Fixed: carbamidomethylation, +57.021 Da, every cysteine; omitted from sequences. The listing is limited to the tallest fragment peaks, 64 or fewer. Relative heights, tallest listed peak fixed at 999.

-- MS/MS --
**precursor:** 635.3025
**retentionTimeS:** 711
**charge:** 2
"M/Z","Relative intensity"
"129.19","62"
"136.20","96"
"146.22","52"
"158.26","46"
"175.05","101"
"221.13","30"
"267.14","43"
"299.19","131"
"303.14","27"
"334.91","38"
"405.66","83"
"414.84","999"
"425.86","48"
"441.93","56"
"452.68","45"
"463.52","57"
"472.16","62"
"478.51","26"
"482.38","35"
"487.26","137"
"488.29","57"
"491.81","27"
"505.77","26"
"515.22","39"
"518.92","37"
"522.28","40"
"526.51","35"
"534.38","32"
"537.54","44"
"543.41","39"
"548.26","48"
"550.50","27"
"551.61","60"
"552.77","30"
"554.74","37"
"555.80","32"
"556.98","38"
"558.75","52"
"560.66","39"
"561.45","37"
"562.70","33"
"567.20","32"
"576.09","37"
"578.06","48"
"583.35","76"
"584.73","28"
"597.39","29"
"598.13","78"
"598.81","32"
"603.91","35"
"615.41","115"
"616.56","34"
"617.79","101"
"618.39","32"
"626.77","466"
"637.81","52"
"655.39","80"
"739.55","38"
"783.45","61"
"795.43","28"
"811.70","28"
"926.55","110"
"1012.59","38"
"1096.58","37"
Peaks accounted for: 175.05 [y(1)], 299.19 [a(2)], 303.14 [y(3)], 405.66 [y(8)-H2O²⁺], 414.84 [y(8)²⁺], 487.26 [y(5)], 488.29 [y(5) isotope], 597.39 [y(6)-H2O], 615.41 [y(6)], 616.56 [y(6) isotope], 626.77 [parent-H2O²⁺], 655.39 [b(5)], 783.45 [b(6)], 926.55 [y(9)-NH3]
Suggested sequence: YYDGRQPSAGR, near certain, 99%
Modified residues: none
Elemental formula: C54H80N18O18
Monoisotopic mass: 1268.5898 Da
Precursor error: +0.5 ppm
Bonds covered: 5 of 10
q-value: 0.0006
Neutral mass: 1268.590 Da

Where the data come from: Source organism: Methylorubrum extorquens PA1. The sample: strain: PA1; material: bacterial cells. The peptides result from digestion with trypsin. Fragmentation: HCD; instrument: Orbitrap Fusion. The fragment scans are low resolution (about ±0.5 m/z).